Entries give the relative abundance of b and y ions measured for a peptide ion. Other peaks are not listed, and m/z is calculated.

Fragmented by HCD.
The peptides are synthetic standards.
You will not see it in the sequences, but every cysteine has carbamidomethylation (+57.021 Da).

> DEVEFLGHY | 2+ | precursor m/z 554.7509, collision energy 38
  182.081 : 2 = y1
  245.077 : 100 = b2
  319.140 : 51 = y2
  344.145 : 8 = b3
  376.162 : 42 = y3
  473.188 : 2 = b4
  489.246 : 16 = y4
  636.314 : 15 = y5
  765.357 : 10 = y6
  864.425 : 4 = y7

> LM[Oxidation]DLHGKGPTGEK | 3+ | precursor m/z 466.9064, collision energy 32
  147.113 : 22 = y1
  261.127 : 9 = b2
  266.142 : 4 = y5^2
  276.155 : 4 = y2
  294.653 : 1 = y6^2
  313.652 : 2 = b5^2
  333.177 : 12 = y3
  358.701 : 3 = y7^2
  376.154 : 23 = b3
  387.211 : 10 = y8^2
  406.210 : 4 = b7^2
  434.225 : 8 = y4
  455.741 : 63 = y9^2
  483.247 : 1 = b9^2
  489.238 : 3 = b4
  512.283 : 35 = y10^2
  531.277 : 14 = y5
  533.771 : 2 = b10^2
  569.796 : 81 = y11^2
  588.299 : 49 = y6
  626.297 : 5 = b5
  626.803 : 3 = b12^2
  643.314 : 100 = y12^2
  716.394 : 10 = y7
  773.415 : 55 = y8
  868.435 : 2 = b8
  910.474 : 15 = y9
  1023.558 : 1 = y10

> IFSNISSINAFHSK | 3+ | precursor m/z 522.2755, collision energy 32
  147.113 : 7 = y1
  234.145 : 19 = y2
  261.160 : 36 = b2
  295.158 : 2 = y5^2
  348.192 : 3 = b3
  352.180 : 4 = y6^2
  371.204 : 37 = y3
  408.722 : 4 = y7^2
  452.238 : 4 = y8^2
  462.235 : 20 = b4
  495.754 : 11 = y9^2
  518.272 : 24 = y4
  552.296 : 8 = y10^2
  575.319 : 9 = b5
  589.309 : 28 = y5
  609.317 : 6 = y11^2
  652.833 : 19 = y12^2
  662.351 : 1 = b6
  703.352 : 64 = y6
  726.367 : 11 = y13^2
  749.383 : 3 = b7
  816.436 : 22 = y7
  903.468 : 46 = y8
  990.500 : 100 = y9
  1103.584 : 15 = y10
  1217.627 : 3 = y11
  1304.659 : 1 = y12

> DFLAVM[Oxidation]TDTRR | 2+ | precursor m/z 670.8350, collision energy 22
  175.119 : 12 = y1
  263.103 : 9 = b2
  376.187 : 9 = b3
  432.268 : 35 = y3
  447.224 : 9 = b4
  483.245 : 3 = y8^2
  539.787 : 6 = y9^2
  546.292 : 9 = b5
  613.322 : 100 = y10^2
  648.342 : 18 = y5
  693.328 : 3 = b6
  909.402 : 12 = b8
  1166.551 : 6 = b10

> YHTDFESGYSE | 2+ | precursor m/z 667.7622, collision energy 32
  148.060 : 45 = y1
  235.092 : 100 = y2
  301.130 : 32 = b2
  398.156 : 3 = y3
  402.177 : 9 = b3
  440.677 : 1 = b7^2
  469.188 : 1 = b8^2
  517.204 : 10 = b4
  542.209 : 1 = y5
  664.273 : 14 = b5
  793.315 : 18 = b6
  880.347 : 9 = b7
  937.369 : 50 = b8
  1100.432 : 24 = b9
  1187.464 : 4 = b10

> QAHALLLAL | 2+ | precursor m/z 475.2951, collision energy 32
  132.102 : 74 = y1
  203.139 : 50 = y2
  317.687 : 5 = b6^2
  337.162 : 11 = b3
  408.199 : 20 = b4
  521.283 : 46 = b5
  634.367 : 100 = b6
  747.451 : 47 = b7
  818.488 : 15 = b8

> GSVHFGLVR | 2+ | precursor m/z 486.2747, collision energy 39
  145.061 : 3 = b2
  175.119 : 28 = y1
  274.187 : 4 = y2
  364.714 : 39 = y6^2
  381.188 : 9 = b4
  387.271 : 3 = y3
  414.248 : 1 = y7^2
  444.293 : 52 = y4
  528.257 : 2 = b5
  585.278 : 2 = b6
  591.361 : 100 = y5
  698.362 : 2 = b7
  728.420 : 34 = y6
  827.489 : 3 = y7